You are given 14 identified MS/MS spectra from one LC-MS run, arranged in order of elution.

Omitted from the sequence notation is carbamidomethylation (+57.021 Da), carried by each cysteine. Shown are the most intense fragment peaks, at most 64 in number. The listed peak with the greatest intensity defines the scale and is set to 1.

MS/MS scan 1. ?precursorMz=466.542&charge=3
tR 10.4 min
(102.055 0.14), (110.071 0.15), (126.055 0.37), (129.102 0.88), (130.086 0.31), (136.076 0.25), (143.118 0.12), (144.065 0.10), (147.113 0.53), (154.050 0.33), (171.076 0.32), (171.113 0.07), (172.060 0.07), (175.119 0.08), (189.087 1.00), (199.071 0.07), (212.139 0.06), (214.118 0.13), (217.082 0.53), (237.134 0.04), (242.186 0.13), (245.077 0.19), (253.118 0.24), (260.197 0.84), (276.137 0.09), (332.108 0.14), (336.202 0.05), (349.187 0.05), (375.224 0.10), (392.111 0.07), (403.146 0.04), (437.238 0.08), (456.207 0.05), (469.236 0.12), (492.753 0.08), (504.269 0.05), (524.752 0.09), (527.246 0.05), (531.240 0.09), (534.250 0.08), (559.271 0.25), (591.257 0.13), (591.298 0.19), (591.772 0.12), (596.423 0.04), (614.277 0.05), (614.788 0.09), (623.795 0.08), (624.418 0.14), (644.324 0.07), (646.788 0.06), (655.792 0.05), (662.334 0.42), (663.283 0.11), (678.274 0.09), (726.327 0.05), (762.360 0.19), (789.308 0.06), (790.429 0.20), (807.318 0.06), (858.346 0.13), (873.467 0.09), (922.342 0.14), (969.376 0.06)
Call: SEDEM(ox)KASEDLK (0.99)
Fragment ions: 189.087 -> a2, 129.102 -> y1-18, 260.197 -> y2, 147.113 -> y1, 217.082 -> b2, 662.334 -> y6, 130.086 -> y1-17, 790.429 -> y7, 245.077 -> int ED, 591.298 -> y5, 332.108 -> b3, 102.055 -> immonium E, 242.186 -> y2-18, 469.236 -> y8^2, 375.224 -> y3, 524.752 -> y9-18^2, 276.137 -> int M(ox)K, 873.467 -> y8-64, 623.795 -> y11-64^2, 437.238 -> y8-64^2, 392.111 -> int DEM(ox), 199.071 -> b2-18, 644.324 -> y6-18, 646.788 -> y11-18^2, 807.318 -> b7, 789.308 -> b7-18, 504.269 -> y4, 655.792 -> y11^2, 403.146 -> int ASED

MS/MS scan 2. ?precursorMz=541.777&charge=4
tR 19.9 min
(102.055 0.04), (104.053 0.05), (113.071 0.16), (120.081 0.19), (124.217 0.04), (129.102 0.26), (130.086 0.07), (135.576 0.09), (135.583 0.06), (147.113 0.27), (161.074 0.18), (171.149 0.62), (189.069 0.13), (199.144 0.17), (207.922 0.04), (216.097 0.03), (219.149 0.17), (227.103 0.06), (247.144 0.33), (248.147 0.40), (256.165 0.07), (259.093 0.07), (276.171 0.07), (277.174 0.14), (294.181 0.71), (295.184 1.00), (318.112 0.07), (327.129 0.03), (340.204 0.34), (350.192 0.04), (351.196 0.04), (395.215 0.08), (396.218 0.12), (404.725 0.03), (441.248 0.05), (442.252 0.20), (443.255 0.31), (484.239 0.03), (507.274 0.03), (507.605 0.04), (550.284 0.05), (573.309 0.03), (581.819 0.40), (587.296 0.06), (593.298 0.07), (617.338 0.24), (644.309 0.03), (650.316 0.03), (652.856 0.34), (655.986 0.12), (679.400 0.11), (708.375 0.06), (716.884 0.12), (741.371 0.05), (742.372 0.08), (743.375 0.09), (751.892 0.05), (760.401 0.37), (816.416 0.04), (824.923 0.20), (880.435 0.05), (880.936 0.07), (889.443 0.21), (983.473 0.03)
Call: VVGMEESQAAPKEEPGPRPR (0.99)
Fragment ions: 171.149 -> a2, 581.819 -> y10^2, 760.401 -> y14^2, 340.204 -> y6^2, 652.856 -> y12^2, 617.338 -> y11^2, 889.443 -> y16^2, 824.923 -> y15^2, 161.074 -> int GM-28, 199.144 -> b2, 189.069 -> int GM, 716.884 -> y13^2, 655.986 -> y18^3, 679.400 -> y6, 880.936 -> y16-17^2, 318.112 -> int GME, 593.298 -> y16^3, 259.093 -> int EE, 256.165 -> b3, 227.103 -> int EP, 708.375 -> y13-17^2, 880.435 -> y16-18^2, 104.053 -> immonium M, 751.892 -> y14-17^2, 550.284 -> y15^3, 507.605 -> y14^3 iso1, 102.055 -> immonium E, 816.416 -> y15-17^2, 507.274 -> y14^3, 573.309 -> y10-17^2, 216.097 -> int SQ, 983.473 -> y18^2, 404.725 -> y7^2, 484.239 -> int PKEE

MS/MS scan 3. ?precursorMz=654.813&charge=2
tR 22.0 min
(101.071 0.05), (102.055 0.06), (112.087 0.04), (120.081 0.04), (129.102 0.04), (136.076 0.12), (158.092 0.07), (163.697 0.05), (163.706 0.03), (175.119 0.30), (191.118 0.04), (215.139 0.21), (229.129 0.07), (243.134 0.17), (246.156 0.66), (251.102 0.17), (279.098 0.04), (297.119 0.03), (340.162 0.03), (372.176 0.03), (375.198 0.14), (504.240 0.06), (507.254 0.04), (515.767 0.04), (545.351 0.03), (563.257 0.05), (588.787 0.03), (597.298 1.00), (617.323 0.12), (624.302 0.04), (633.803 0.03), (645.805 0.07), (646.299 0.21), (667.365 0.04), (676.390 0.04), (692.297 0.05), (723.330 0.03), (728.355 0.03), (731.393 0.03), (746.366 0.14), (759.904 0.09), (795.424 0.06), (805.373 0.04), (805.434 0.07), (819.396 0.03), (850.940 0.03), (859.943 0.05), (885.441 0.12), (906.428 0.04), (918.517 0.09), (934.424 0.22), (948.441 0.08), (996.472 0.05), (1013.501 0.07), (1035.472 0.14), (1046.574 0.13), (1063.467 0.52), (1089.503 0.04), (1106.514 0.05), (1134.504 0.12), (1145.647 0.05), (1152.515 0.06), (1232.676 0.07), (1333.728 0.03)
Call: DYQRELEEAR (0.99)
Fragment ions: 597.298 -> y9^2, 246.156 -> y2, 1063.467 -> b8, 175.119 -> y1, 934.424 -> b7, 215.139 -> int EL-28, 646.299 -> precursor-17^2, 251.102 -> a2, 243.134 -> int EL, 746.366 -> y6, 1035.472 -> a8, 375.198 -> y3, 1134.504 -> b9, 885.441 -> y7-17, 136.076 -> immonium Y, 617.323 -> y5, 1013.501 -> y8-17, 645.805 -> precursor-18^2, 158.092 -> y1-17, 229.129 -> y2-17, 504.240 -> y4, 102.055 -> immonium E, 563.257 -> b4, 101.071 -> immonium Q, 1106.514 -> a9, 692.297 -> b5, 279.098 -> b2, 507.254 -> y8-17^2, 906.428 -> a7, 515.767 -> y8^2, 112.087 -> immonium R-17, 372.176 -> int ELE, 728.355 -> y6-18, 588.787 -> y9-17^2

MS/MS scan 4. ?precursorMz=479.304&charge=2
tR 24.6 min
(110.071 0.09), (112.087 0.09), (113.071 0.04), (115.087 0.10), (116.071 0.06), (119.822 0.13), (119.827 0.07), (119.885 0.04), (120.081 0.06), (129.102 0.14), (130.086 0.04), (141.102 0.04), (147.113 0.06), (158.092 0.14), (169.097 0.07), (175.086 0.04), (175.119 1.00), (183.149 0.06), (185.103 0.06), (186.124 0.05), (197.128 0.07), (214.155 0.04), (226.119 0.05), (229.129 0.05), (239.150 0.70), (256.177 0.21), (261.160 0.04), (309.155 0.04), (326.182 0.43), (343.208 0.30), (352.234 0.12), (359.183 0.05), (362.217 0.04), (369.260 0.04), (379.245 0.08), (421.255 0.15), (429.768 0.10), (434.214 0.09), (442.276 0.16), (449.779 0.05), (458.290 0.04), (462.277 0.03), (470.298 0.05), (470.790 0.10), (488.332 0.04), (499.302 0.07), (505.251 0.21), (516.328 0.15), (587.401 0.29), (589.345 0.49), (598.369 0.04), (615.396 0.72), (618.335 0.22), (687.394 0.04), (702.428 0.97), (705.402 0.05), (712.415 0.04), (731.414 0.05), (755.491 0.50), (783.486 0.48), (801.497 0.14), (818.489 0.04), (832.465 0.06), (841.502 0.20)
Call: VRIFVPAR (0.99)
Fragment ions: 175.119 -> y1, 702.428 -> y6, 615.396 -> b5, 239.150 -> b2-17, 755.491 -> a7, 589.345 -> y5, 783.486 -> b7, 326.182 -> y3-17, 343.208 -> y3, 587.401 -> a5, 256.177 -> b2, 841.502 -> y7-17, 442.276 -> y4, 421.255 -> y7-17^2, 516.328 -> b4, 158.092 -> y1-17, 352.234 -> b3-17, 470.790 -> precursor-17^2, 429.768 -> y7^2, 112.087 -> immonium R-17, 169.097 -> int PA, 197.128 -> int VP, 499.302 -> b4-17, 120.081 -> immonium F, 470.298 -> precursor-18^2, 229.129 -> y2-17, 261.160 -> int IF, 141.102 -> int PA-28, 369.260 -> b3, 488.332 -> a4, 598.369 -> b5-17

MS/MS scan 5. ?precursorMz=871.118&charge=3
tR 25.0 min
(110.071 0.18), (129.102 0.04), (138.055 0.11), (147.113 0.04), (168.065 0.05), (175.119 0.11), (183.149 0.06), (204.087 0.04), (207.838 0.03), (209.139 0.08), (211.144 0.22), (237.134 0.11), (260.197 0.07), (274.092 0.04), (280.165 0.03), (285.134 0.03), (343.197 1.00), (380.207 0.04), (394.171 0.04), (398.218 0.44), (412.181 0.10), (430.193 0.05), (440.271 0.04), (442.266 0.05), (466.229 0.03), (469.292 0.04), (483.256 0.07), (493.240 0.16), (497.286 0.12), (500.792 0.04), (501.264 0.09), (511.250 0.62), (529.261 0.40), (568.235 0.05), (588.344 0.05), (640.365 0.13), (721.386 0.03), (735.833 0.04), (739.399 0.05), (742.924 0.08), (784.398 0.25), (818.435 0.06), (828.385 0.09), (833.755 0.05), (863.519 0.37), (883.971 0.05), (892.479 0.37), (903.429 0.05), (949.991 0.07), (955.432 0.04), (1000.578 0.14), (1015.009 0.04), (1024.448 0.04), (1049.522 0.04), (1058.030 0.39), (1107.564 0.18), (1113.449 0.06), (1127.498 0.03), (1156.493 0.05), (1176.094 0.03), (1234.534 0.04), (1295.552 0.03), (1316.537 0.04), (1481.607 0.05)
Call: LFHVSEDPSDLNEKHPNLVHKR (0.90)
Fragment ions: 398.218 -> b3, 1058.030 -> y18^2, 863.519 -> y7, 892.479 -> y15^2, 784.398 -> y20^3, 1107.564 -> y19^2, 110.071 -> immonium H, 1000.578 -> y8, 497.286 -> b4, 175.119 -> y1, 828.385 -> b7, 742.924 -> y12^2, 949.991 -> y16^2, 430.193 -> int SDLN, 883.971 -> y15-17^2, 380.207 -> b3-18, 500.792 -> y8^2, 1049.522 -> y18-17^2, 469.292 -> a4, 440.271 -> y3, 1176.094 -> y20^2, 1127.498 -> b10

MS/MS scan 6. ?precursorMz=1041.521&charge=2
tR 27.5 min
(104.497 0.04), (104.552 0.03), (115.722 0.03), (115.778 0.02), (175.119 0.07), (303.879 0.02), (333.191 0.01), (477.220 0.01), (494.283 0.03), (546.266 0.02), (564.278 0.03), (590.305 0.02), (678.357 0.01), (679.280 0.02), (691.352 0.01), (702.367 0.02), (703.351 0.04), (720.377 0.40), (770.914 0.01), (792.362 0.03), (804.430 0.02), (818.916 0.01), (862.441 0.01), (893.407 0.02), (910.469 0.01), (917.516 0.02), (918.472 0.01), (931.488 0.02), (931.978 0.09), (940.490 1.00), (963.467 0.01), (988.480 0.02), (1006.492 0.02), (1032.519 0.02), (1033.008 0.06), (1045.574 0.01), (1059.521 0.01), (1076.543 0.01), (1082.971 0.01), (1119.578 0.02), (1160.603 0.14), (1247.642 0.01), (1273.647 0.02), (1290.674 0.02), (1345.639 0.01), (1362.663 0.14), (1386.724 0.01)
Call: SDPNQHLTIIQDPEYRR (0.99)
Fragment ions: 940.490 -> y15^2, 720.377 -> y5, 1362.663 -> b12, 931.978 -> y15-17^2, 175.119 -> y1, 1033.008 -> precursor-17^2, 703.351 -> y5-17, 792.362 -> b7, 494.283 -> y3, 546.266 -> int PEYR, 931.488 -> y15-18^2, 679.280 -> b6, 1006.492 -> b9, 988.480 -> b9-18, 893.407 -> b8, 590.305 -> int PNQHL, 1119.578 -> b10, 1032.519 -> precursor-18^2, 702.367 -> y5-18, 1273.647 -> y10-17, 1290.674 -> y10, 691.352 -> int PNQHLT, 963.467 -> y7, 1386.724 -> y11-17, 770.914 -> y12^2, 1345.639 -> b12-17, 1076.543 -> y8, 1247.642 -> b11, 1059.521 -> y8-17, 477.220 -> int PNQH

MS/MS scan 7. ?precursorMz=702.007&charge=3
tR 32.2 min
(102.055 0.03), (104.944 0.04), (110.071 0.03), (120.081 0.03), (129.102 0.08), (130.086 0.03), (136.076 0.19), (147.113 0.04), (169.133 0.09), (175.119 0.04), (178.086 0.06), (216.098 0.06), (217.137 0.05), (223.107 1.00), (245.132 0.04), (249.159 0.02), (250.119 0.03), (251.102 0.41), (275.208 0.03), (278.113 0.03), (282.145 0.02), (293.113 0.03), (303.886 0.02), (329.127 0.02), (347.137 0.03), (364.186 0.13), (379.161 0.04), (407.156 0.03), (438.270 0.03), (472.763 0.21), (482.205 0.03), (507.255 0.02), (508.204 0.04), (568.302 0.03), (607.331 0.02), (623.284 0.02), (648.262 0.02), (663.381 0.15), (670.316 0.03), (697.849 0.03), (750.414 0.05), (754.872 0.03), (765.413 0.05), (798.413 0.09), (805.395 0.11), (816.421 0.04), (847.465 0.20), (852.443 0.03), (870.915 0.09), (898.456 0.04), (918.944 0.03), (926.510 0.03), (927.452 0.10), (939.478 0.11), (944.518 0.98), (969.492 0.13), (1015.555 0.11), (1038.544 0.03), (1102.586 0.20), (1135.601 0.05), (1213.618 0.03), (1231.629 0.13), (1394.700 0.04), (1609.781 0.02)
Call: SYLMTNYESAPPSPQYKK (0.99)
Fragment ions: 223.107 -> a2, 944.518 -> y8, 251.102 -> b2, 472.763 -> y8^2, 1102.586 -> y10, 847.465 -> y7, 136.076 -> immonium Y, 663.381 -> y5, 364.186 -> b3, 1231.629 -> y11, 805.395 -> y14^2, 1015.555 -> y9, 927.452 -> y16^2, 870.915 -> y15^2, 129.102 -> y1-18, 216.098 -> int TN, 217.137 -> int LM-28, 750.414 -> y6, 147.113 -> y1, 1394.700 -> y12, 379.161 -> int TNY, 508.204 -> int TNYE, 245.132 -> int LM, 347.137 -> int MTN, 278.113 -> int NY, 754.872 -> y13^2, 926.510 -> y8-18, 670.316 -> int PPSPQY, 438.270 -> y3, 102.055 -> immonium E, 130.086 -> y1-17, 1213.618 -> y11-18, 697.849 -> y12^2, 293.113 -> int YE, 275.208 -> y2, 918.944 -> y16-17^2, 407.156 -> int NYE, 250.119 -> int NY-28, 329.127 -> int MTN-18, 282.145 -> int PPS, 507.255 -> int PPSPQ, 1609.781 -> y14

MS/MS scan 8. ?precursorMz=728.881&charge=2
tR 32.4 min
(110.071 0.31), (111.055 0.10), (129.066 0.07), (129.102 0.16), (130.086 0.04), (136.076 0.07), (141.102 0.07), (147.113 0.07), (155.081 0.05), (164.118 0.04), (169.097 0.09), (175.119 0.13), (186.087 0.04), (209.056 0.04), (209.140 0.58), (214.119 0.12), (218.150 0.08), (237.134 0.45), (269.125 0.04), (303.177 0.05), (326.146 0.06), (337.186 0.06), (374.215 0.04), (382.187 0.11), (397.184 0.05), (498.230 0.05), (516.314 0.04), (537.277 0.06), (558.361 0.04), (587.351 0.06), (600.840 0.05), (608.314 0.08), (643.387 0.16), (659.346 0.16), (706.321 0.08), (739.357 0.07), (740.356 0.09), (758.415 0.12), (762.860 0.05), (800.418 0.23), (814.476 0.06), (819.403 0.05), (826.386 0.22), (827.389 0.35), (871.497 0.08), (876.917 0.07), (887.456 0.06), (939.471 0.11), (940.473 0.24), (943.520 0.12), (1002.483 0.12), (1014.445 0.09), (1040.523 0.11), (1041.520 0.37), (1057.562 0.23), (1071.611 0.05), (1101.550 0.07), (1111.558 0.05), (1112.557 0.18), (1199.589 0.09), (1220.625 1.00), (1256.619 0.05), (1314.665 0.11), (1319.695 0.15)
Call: HVYGELDVQIQR (0.99)
Fragment ions: 1220.625 -> y10, 209.140 -> a2, 237.134 -> b2, 110.071 -> immonium H, 1057.562 -> y9, 643.387 -> y5, 1319.695 -> y11, 175.119 -> y1, 758.415 -> y6, 382.187 -> b3-18, 871.497 -> y7, 136.076 -> immonium Y, 303.177 -> y2
Further peaks fit a co-eluting peptide: AGAGSATLSMAYAGAR/2 at m/z 727.86, with 129.066 -> b2, 374.215 -> y4, 537.277 -> y5, 608.314 -> y6, 739.357 -> y7, 826.386 -> y8, 939.471 -> y9, 1040.523 -> y10, 1111.558 -> y11

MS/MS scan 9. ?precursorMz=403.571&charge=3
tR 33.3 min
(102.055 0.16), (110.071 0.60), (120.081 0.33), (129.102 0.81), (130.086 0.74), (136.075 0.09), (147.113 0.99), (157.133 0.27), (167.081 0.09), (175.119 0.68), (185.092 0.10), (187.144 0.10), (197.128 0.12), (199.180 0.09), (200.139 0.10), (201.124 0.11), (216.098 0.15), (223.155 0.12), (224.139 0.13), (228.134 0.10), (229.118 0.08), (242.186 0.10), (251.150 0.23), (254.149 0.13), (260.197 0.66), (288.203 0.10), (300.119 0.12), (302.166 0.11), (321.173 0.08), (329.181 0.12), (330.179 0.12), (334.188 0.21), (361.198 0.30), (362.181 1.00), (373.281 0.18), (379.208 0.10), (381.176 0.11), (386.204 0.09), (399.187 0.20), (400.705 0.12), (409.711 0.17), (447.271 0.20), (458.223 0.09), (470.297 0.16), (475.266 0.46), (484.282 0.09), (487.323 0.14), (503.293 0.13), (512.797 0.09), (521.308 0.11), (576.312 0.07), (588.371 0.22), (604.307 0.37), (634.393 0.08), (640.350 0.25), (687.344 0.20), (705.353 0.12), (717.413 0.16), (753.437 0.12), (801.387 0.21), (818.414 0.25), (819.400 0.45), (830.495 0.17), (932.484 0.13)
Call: QLHLETNILK (0.99)
Fragment ions: 362.181 -> b3-17, 147.113 -> y1, 129.102 -> y1-18, 130.086 -> y1-17, 260.197 -> y2, 110.071 -> immonium H, 819.400 -> b7-17, 604.307 -> b5-17, 361.198 -> b3-18, 818.414 -> b7-18, 251.150 -> int LH, 588.371 -> y5, 373.281 -> y3, 830.495 -> y7, 409.711 -> b7-18^2, 470.297 -> y4-17, 717.413 -> y6, 102.055 -> immonium E, 216.098 -> int TN, 487.323 -> y4, 932.484 -> b8-17, 224.139 -> b2-18, 705.353 -> b6-17, 329.181 -> int TNI, 223.155 -> int LH-28, 302.166 -> b5-18^2, 242.186 -> y2-18, 200.139 -> int NI-28, 187.144 -> y3^2, 228.134 -> int NI, 379.208 -> b3, 458.223 -> int LETN, 484.282 -> y8^2

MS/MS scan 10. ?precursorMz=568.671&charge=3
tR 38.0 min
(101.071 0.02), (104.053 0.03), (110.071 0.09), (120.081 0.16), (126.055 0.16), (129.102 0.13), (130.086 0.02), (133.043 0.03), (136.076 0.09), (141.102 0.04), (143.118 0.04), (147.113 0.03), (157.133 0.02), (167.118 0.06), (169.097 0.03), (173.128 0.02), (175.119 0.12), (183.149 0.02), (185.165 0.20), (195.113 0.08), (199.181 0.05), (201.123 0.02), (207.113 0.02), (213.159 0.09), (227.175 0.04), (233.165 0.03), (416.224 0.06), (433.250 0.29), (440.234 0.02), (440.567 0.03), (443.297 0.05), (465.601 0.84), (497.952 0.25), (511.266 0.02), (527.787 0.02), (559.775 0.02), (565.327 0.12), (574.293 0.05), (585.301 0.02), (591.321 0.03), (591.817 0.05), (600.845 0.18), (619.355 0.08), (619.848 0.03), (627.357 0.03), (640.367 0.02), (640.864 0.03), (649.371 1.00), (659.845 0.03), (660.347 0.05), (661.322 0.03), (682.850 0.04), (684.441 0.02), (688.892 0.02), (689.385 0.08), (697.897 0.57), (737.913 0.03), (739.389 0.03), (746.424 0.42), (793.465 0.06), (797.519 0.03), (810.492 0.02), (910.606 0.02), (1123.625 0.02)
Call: VLPPPAGYVPIRTPAR (0.90)
Fragment ions: 649.371 -> y12^2, 465.601 -> y13^3, 697.897 -> y13^2, 746.424 -> y14^2, 497.952 -> y14^3, 185.165 -> a2, 600.845 -> y11^2, 565.327 -> y10^2, 175.119 -> y1, 136.076 -> immonium Y, 213.159 -> b2, 689.385 -> y13-17^2, 195.113 -> int PP, 793.465 -> y7-17, 167.118 -> int PP-28, 141.102 -> int PA-28, 737.913 -> y14-17^2, 169.097 -> int PA, 640.864 -> y12-17^2, 810.492 -> y7, 688.892 -> y13-18^2, 640.367 -> y12-18^2, 585.301 -> int PPAGYV

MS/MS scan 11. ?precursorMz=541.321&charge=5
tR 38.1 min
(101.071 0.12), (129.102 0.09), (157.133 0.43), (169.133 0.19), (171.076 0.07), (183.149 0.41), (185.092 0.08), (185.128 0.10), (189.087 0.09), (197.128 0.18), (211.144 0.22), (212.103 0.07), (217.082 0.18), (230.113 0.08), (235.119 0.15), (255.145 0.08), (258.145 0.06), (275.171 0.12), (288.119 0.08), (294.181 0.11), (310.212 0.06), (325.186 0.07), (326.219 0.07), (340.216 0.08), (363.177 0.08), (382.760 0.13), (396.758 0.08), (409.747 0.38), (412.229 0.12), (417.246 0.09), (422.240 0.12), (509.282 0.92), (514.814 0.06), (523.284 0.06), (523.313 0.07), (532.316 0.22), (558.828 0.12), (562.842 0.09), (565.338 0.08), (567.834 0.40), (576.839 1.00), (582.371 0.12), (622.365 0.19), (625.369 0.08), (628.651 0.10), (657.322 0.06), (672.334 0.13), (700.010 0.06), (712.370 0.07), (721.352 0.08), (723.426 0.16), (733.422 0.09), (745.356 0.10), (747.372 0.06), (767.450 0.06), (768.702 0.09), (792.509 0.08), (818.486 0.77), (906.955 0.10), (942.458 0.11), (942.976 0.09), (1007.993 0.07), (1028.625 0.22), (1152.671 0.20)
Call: SKRPIPISTTAPPVQTPLPVIPHQK (0.99)
Fragment ions: 576.839 -> b11^2, 509.282 -> y4, 818.486 -> y7, 183.149 -> int PI-28, 567.834 -> b11-18^2, 409.747 -> y7^2, 532.316 -> b10-18^2, 1028.625 -> y9, 211.144 -> int PI, 1152.671 -> b11, 622.365 -> y5, 169.133 -> int PV-28, 197.128 -> int PV, 723.426 -> b14^2, 235.119 -> int PH, 422.240 -> int PPVQ, 412.229 -> y3, 101.071 -> immonium Q, 582.371 -> b5, 275.171 -> y2, 294.181 -> int PPV, 129.102 -> y1-18, 417.246 -> b12^3, 189.087 -> int ST, 396.758 -> b7^2, 792.509 -> b7, 625.369 -> b12^2, 340.216 -> b6^2, 363.177 -> int PHQ, 230.113 -> int QT, 565.338 -> y10^2, 255.145 -> y4^2, 212.103 -> int QT-18, 325.186 -> int PVQ, 171.076 -> int ST-18, 514.814 -> y9^2, 523.284 -> int PPVQT, 310.212 -> int LPV, 258.145 -> y2-17

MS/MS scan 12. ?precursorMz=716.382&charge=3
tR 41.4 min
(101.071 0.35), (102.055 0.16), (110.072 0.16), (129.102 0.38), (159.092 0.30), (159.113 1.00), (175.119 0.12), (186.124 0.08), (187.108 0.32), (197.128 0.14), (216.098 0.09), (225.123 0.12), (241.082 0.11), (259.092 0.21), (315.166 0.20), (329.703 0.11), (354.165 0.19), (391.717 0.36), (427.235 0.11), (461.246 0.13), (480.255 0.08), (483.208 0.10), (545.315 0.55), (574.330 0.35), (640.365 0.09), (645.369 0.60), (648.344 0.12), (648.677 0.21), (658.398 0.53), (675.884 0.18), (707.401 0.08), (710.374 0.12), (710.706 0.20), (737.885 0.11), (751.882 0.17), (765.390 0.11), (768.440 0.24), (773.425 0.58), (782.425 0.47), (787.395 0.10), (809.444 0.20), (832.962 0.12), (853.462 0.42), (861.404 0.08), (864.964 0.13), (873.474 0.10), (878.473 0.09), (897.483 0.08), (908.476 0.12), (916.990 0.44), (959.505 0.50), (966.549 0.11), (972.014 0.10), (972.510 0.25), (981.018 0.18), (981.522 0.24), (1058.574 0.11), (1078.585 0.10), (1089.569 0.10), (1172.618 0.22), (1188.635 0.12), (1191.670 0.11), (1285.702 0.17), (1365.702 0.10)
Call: (pyro)-QLEEEGKAKNALAHALQSAR (0.90)
Fragment ions: 645.369 -> y6, 782.425 -> y7, 853.462 -> y8, 391.717 -> y7^2, 101.071 -> immonium Q, 574.330 -> y5, 768.440 -> y15^2, 710.706 -> precursor-17^3, 354.165 -> b3, 675.884 -> y13^2, 751.882 -> b14^2, 110.072 -> immonium H, 102.055 -> immonium E, 197.128 -> a2, 461.246 -> y4, 710.374 -> precursor-18^3, 832.962 -> y16^2, 175.119 -> y1, 225.123 -> b2, 966.549 -> y9, 427.235 -> y8^2, 787.395 -> b15^2, 483.208 -> b4, 1365.702 -> b13, 640.365 -> y12^2, 897.483 -> y17^2
Further peaks fit a co-eluting peptide: SVQSQGFKLNVWDIGGQRK/3 at m/z 716.38, with 187.108 -> b2, 315.166 -> b3, 545.315 -> y5, 658.398 -> y6, 773.425 -> y7, 959.505 -> y8, 1058.574 -> y9, 1089.569 -> b10, 1172.618 -> y10, 1188.635 -> b11, 1285.702 -> y11

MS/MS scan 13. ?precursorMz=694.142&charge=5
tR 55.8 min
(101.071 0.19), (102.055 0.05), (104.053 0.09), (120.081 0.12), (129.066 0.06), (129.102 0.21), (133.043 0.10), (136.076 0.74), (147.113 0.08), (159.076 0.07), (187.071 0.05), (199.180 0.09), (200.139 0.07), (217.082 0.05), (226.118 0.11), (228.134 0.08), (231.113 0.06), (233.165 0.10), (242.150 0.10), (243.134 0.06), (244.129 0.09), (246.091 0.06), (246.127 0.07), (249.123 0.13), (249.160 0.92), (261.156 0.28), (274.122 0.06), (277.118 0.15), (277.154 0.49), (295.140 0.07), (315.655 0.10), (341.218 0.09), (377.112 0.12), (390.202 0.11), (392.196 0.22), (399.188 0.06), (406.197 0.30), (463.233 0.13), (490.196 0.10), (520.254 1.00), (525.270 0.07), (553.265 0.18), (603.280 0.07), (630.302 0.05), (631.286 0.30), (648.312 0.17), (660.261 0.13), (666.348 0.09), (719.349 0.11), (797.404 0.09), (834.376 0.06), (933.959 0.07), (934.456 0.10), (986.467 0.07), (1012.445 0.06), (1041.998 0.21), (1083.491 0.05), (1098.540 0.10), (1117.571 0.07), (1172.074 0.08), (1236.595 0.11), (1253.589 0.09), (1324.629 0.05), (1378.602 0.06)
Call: YLEFISECIIQVLQSKHPGDFGADAQGAMNK (0.90)
Fragment ions: 520.254 -> y5, 249.160 -> a2, 136.076 -> immonium Y, 277.154 -> b2, 406.197 -> b3, 631.286 -> y6-17, 261.156 -> y2, 392.196 -> y3, 129.102 -> y1-18, 101.071 -> immonium Q, 553.265 -> b4, 648.312 -> y6, 277.118 -> int EF, 249.123 -> int EF-28, 463.233 -> y4, 377.112 -> int SEC, 120.081 -> immonium F, 390.202 -> int LEF, 719.349 -> y7, 934.456 -> y26^3, 133.043 -> immonium C(cam), 242.150 -> int IQ, 490.196 -> int ISEC, 244.129 -> y2-17, 666.348 -> b5, 341.218 -> int IQV, 104.053 -> immonium M, 228.134 -> int QV, 147.113 -> y1, 159.076 -> int AD-28, 246.127 -> int CI-28, 200.139 -> int QV-28, 525.270 -> a4, 986.467 -> y19^2, 243.134 -> int LE, 246.091 -> int MN, 274.122 -> int CI, 1378.602 -> y14, 129.066 -> int GA, 834.376 -> y8, 187.071 -> int AD, 102.055 -> immonium E, 217.082 -> int SE

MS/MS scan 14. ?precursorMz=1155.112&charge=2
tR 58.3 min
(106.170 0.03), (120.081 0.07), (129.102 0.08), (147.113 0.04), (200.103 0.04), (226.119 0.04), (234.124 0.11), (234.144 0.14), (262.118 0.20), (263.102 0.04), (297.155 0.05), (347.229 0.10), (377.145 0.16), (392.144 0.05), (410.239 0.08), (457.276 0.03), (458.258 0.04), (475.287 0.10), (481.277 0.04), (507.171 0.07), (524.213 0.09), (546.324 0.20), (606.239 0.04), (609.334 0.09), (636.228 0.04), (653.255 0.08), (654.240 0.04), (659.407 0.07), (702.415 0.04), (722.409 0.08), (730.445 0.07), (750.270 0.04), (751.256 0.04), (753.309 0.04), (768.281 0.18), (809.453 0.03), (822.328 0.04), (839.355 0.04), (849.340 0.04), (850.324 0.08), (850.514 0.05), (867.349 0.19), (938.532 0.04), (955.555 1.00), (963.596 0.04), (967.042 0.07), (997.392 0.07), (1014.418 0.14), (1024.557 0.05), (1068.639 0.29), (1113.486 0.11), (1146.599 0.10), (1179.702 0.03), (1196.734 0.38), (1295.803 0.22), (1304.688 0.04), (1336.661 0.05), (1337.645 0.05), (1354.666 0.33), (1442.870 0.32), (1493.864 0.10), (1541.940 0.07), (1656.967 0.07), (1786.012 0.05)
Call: NFDFEDVFVKIPQAIAQLSK (0.99)
Fragment ions: 955.555 -> y9, 1196.734 -> y11, 1354.666 -> b11, 1442.870 -> y13, 1068.639 -> y10, 1295.803 -> y12, 262.118 -> b2, 546.324 -> y5, 867.349 -> b7, 768.281 -> b6, 377.145 -> b3, 1014.418 -> b8, 234.144 -> y2, 1113.486 -> b9, 234.124 -> a2, 475.287 -> y4, 347.229 -> y3, 1146.599 -> precursor-17^2, 609.334 -> int PQAIAQ, 524.213 -> b4, 850.324 -> b7-17, 129.102 -> y1-18, 653.255 -> b5, 410.239 -> int IPQA, 1656.967 -> y15, 120.081 -> immonium F, 1541.940 -> y14, 659.407 -> y6, 967.042 -> y17^2, 997.392 -> b8-17, 507.171 -> int DFED, 730.445 -> y7, 392.144 -> int DFE, 297.155 -> int PQA, 1337.645 -> b11-17, 1336.661 -> b11-18, 1786.012 -> y16, 1024.557 -> y18^2, 938.532 -> y9-17, 849.340 -> b7-18, 839.355 -> a7, 481.277 -> int PQAIA, 458.258 -> y4-17, 636.228 -> b5-17, 147.113 -> y1, 263.102 -> int FD, 226.119 -> int PQ, 751.256 -> b6-17, 750.270 -> b6-18, 200.103 -> int QA, 1179.702 -> y11-17, 457.276 -> y4-18

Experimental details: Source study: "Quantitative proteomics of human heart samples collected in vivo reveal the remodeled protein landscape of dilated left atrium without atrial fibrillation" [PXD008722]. The sample was prepared from Homo sapiens. Conditions of this sample: material: right atrium biopsy; clinical group: mitral valve regurgitation; fraction: 6. Enzymatic digestion was performed using trypsin. These are HCD spectra acquired on Q Exactive.